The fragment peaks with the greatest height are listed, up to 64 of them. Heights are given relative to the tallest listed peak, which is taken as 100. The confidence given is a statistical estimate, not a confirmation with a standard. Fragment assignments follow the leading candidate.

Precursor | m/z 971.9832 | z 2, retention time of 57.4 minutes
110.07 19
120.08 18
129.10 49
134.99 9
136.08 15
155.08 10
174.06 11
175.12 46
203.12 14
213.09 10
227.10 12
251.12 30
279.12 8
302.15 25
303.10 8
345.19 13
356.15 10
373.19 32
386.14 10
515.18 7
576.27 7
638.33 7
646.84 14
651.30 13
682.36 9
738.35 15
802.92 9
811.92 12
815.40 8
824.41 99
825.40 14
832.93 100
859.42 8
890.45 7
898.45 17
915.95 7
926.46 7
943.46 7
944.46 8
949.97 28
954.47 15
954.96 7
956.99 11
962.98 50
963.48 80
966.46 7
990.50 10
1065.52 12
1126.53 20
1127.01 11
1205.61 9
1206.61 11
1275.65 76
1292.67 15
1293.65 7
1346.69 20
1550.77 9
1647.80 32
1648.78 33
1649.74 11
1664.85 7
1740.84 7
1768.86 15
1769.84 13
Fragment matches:
175.12	y1+
738.35	y6+
1292.67	y11+
646.84	y11++
682.36	y12++
1664.85	y15+
832.93	y15++
898.45	y16++
279.12	b2+
651.30	b6+
1205.61	b11+
1768.86	b16+
1065.52	y9-NH3+
1275.65	y11-NH3+
638.33	y11-NH3++
1346.69	y12-NH3+
1550.77	y14-NH3+
824.41	y15-NH3++
944.46	b9-H2O+
251.12	a2+
962.98	p-H2O++
963.48	p-NH3++
155.08	int. PG
302.15	int. PGF
373.19	int. PGFA
120.08	imm(F)
136.08	imm(Y)
1206.61	b11+ 13C
ID: FMPGFAPLTSRGSQQYR
Estimated confidence: 90%
Other possibilities: none found
Modifications: none
Monoisotopic mass: 1941.9520 Da
Precursor mass error: -0.1 ppm
Matched intensity: 62%
Backbone bonds with an ion: 6 of 16
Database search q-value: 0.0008

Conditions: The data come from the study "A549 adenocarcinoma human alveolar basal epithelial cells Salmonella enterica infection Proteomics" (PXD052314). The study covers Escherichia coli and Homo sapiens. The sample: strain: A549; material: cells. The peptides under study were measured in the absence of a protease digestion step. The spectra come from Orbitrap Exploris 480, and fragmentation was by HCD.